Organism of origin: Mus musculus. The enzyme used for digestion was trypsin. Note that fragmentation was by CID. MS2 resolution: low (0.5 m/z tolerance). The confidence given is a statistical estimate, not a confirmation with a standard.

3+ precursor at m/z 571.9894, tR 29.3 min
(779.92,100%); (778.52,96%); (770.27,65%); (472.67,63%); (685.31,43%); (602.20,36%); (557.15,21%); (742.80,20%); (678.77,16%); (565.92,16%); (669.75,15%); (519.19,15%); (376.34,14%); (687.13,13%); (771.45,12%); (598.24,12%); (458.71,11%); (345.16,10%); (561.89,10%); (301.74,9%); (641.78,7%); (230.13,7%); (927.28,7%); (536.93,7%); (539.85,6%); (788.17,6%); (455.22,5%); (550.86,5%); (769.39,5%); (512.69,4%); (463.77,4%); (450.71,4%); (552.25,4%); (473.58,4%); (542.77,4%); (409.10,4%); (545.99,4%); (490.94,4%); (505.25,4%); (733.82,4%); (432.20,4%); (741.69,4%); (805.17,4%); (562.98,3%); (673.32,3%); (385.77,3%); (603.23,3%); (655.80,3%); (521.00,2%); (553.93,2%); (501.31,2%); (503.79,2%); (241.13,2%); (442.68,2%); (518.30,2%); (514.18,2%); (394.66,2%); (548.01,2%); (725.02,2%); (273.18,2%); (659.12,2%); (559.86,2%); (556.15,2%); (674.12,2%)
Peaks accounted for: 301.74 (y(3)++), 345.16 (b(1)+), 376.34 (y(1)+), 432.20 (b(2)+), 472.67 (b(7)++), 505.25 (y(2)+), 519.19 (b(3)+), 557.15 (b(9)++), 565.92 (p-H2O+++), 598.24 (y(9)++ or b(4)-H2O+), 602.20 (y(3)+), 603.23 (y(3)+ M+1), 641.78 (y(10)++), 669.75 (b(11)++), 673.32 (y(4)+), 674.12 (y(4)+ M+1), 685.31 (y(11)++), 687.13 (b(5)+), 770.27 (y(5)+), 771.45 (y(5)+ M+1), 788.17 (b(6)+)
Shortlist:
- [+229.1629]-DSSPATRPAPEK[+229.1629] (almost certain)
Modified residues: a TMT 6/10/11-plex tag on the N-terminus and a TMT 6/10/11-plex tag on K12 | Theoretical neutral mass: 1712.9463 Da | Error: +0.0 ppm | Cleavages seen: 10 of 11 | Organism: Mus musculus | Precursor neutral mass: 1712.946 Da | Order not fixed by the main ion series: P4-A5